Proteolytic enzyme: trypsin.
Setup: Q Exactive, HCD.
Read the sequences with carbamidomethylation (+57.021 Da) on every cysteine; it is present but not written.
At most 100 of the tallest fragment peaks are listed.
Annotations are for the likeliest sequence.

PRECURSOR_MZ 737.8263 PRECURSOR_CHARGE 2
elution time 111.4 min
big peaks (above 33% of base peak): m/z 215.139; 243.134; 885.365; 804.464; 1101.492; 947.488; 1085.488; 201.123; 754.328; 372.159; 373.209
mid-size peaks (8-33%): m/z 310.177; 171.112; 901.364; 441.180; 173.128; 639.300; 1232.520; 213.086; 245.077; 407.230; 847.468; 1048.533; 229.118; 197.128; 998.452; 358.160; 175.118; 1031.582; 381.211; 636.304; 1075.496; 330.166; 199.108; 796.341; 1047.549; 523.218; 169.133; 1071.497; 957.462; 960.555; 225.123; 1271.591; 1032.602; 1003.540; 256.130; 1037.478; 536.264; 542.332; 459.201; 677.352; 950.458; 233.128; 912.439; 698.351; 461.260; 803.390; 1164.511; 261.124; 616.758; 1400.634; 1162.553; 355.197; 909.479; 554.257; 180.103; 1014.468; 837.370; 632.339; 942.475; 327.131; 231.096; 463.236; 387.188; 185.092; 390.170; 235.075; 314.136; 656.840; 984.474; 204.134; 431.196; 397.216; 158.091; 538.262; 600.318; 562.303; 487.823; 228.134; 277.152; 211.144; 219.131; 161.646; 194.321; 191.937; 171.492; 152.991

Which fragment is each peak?
215.139: a2, 225.123: b2-18, 243.134: b2, 310.177: y2, 372.159: b3-18, 381.211: y3, 390.170: b3, 616.758: y10^2, 639.300: y5, 754.328: y6, 885.365: y7, 998.452: y8, 1085.488: y9, 1232.520: y10

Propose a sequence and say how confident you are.
ELM(ox)SLMDEEAYK
Confidence in the match: high

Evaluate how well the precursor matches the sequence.
Taking 737.8256 as the calculated m/z, the error equals +0.9 ppm.

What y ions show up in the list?
y2, y3, y5, y6, y7, y8, y9 and y10.